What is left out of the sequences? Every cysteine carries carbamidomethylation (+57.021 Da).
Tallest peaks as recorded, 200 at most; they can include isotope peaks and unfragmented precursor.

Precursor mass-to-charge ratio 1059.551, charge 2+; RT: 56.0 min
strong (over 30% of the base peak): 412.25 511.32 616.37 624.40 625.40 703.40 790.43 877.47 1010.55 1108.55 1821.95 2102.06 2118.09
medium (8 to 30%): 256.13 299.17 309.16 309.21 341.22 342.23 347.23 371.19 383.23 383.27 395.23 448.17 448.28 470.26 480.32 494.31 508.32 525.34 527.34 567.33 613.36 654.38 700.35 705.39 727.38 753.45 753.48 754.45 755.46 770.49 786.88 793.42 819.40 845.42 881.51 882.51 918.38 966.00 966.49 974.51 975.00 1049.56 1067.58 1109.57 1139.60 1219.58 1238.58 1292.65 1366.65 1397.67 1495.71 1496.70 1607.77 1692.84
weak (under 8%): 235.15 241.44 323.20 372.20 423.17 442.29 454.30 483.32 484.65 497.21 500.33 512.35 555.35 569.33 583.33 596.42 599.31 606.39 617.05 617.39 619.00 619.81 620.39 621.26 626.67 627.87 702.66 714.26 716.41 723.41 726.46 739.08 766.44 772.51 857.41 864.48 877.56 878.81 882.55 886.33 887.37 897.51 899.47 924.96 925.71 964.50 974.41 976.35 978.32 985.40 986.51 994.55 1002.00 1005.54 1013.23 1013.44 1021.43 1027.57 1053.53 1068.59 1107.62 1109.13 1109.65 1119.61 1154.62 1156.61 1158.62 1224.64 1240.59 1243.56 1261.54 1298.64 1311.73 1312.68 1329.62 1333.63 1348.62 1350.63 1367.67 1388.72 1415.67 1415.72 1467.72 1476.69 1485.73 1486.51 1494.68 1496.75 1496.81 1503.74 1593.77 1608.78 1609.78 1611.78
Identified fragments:
y3	347.23
y4	448.28
y6	616.37
y7	703.40
y8	790.43
y9	877.47
y10	964.50
y12	1108.55
y15	1494.68
y16	1607.77
y19++	974.51
b3	299.17
b4	412.25
b5	511.32
b6	624.40
b7	753.45
b8	881.51
b9	1010.55
b10	1067.58
b11	1154.62
b14	1415.67
y13-H2O	1219.58
y14-NH3	1348.62
y15-H2O	1476.69
y17-NH3++	845.42
y19-NH3++	966.00
b4-NH3	395.23
b6-H2O	606.39
b8-NH3	864.48
b10-H2O	1049.56
b14-H2O	1397.67
b15-NH3	1485.73
a6	596.42
precursor	2118.09
internal SPA	256.13
internal VQL	341.22
internal LEQ	371.19
internal PATI	383.23
internal QLVL	454.30
internal VLEQ	470.26
internal LEQ isotope	372.20
b6 isotope	625.40
b8 isotope	882.51
y19-NH3++ isotope	966.49
b10 isotope	1068.59
y16 isotope	1608.78
y16 2nd isotope	1609.78
Match: AVQLVLEQEGSSSSSPATISK (0.99)
Intensity explained: 54%; Bonds covered: 16 of 20; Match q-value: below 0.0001; Source protein: Fibrinogen alpha chain (fga, A0A8C9XMM1); Precursor neutral mass: 2117.087 Da; Order not fixed by the main ion series: A1-V2, P16-A17, I19-K21

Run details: Cleavage enzyme: trypsin. Analysis was carried out on timsTOF Pro.